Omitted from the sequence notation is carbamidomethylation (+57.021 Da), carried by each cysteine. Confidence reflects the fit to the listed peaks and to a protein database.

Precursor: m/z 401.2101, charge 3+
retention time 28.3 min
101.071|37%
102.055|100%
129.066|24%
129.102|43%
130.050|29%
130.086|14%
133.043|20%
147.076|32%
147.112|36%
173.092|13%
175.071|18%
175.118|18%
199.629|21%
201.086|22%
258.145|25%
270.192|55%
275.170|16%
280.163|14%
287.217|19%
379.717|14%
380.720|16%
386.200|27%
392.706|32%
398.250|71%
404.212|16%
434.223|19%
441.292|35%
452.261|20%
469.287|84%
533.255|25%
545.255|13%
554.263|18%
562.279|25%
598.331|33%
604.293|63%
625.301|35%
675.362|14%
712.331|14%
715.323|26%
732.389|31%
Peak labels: [(147.112, "y1 +K"), (275.170, "y2 +Q"), (404.212, "y3 +E"), (533.255, "y4 +E"), (604.293, "y5 +A"), (270.192, "b2 +RL"), (398.250, "b3 +Q"), (199.629, "b3²⁺"), (469.287, "b4 +A"), (598.331, "b5 +E"), (129.102, "y1-H2O"), (130.086, "y1-NH3"), (258.145, "y2-NH3"), (386.200, "y3-H2O"), (715.323, "y6-H2O"), (452.261, "b4-NH3"), (441.292, "a4"), (173.092, "internal AE-CO"), (201.086, "internal AE"), (101.071, "imm(Q)"), (102.055, "imm(E)")]
Putative peptide: RLQAEAEEQK [very high]
Chemical formula: C49H84N16O19
Monoisotopic mass: 1200.6099 Da
Precursor error: -1.2 ppm
Backbone bonds with an ion: 8 of 9
Protein: LIM domain only protein 7 (LMO7, Q8WWI1)
Location: 1362-1371
Protein's organism: Homo sapiens
Observed mass: 1200.608 Da

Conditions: Biological source: Homo sapiens. Experimental condition: material: primary fallopian tube epithelial cells. Proteins were cut into peptides with trypsin. Fragmentation used: HCD.